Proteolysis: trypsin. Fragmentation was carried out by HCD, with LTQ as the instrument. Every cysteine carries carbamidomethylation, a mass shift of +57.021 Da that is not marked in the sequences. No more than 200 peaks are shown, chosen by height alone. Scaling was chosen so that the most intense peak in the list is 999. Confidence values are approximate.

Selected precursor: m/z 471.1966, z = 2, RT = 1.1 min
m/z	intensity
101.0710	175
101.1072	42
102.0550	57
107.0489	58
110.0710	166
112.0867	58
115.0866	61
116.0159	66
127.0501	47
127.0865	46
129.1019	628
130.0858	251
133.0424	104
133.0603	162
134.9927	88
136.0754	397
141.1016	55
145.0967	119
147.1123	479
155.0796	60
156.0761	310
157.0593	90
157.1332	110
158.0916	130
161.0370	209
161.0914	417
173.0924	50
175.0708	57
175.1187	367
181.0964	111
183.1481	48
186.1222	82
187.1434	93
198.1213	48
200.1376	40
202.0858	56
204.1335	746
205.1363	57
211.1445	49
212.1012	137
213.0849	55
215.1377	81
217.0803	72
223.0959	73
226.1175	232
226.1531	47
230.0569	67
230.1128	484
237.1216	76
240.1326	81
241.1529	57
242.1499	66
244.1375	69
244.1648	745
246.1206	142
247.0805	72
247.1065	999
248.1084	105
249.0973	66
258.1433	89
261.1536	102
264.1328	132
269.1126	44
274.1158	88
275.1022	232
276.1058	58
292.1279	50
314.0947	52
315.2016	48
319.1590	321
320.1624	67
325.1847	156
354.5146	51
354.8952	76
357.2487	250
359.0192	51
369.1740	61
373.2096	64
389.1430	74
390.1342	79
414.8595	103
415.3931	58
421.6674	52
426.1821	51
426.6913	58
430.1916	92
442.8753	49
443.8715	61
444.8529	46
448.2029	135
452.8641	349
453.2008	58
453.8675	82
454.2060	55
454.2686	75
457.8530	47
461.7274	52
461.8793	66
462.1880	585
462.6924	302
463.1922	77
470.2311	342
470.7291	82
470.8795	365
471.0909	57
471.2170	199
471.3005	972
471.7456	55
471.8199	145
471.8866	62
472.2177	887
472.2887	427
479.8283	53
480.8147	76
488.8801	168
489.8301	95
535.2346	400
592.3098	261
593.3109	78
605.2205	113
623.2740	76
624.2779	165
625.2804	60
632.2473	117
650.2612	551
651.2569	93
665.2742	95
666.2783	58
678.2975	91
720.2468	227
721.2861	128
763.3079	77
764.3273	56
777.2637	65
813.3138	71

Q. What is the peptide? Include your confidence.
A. QYDSEDGK
Conf.: 99%
Next best: none

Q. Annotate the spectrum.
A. 101.0710 = a1; 101.1072 = K immonium; 102.0550 = E immonium; 129.1019 = y1-H2O; 130.0858 = y1-NH3; 136.0754 = Y immonium; 147.1123 = y1; 186.1222 = y2-H2O; 204.1335 = y2; 205.1363 = y2 isotope; 264.1328 = a2; 274.1158 = b2-H2O; 275.1022 = b2-NH3; 276.1058 = b2-NH3 isotope; 292.1279 = b2; 319.1590 = y3; 320.1624 = y3 isotope; 389.1430 = b3-H2O; 430.1916 = y4-H2O; 448.2029 = y4; 462.1880 = prec-H2O 2+; 462.6924 = prec-H2O 2+ isotope; 463.1922 = prec-H2O 2+ 2nd isotope; 535.2346 = y5; 605.2205 = b5-H2O; 632.2473 = y6-H2O; 650.2612 = y6; 720.2468 = b6-H2O; 777.2637 = b7-H2O

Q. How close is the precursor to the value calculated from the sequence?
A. m/z (calc) = 471.1960; error = +1.3 ppm.

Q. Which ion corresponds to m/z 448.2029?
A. m/z 448.2029 = y4; the last 4 residues (EDGK), charge 1+.

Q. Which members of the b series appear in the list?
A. b2.

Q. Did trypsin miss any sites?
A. The peptide contains none.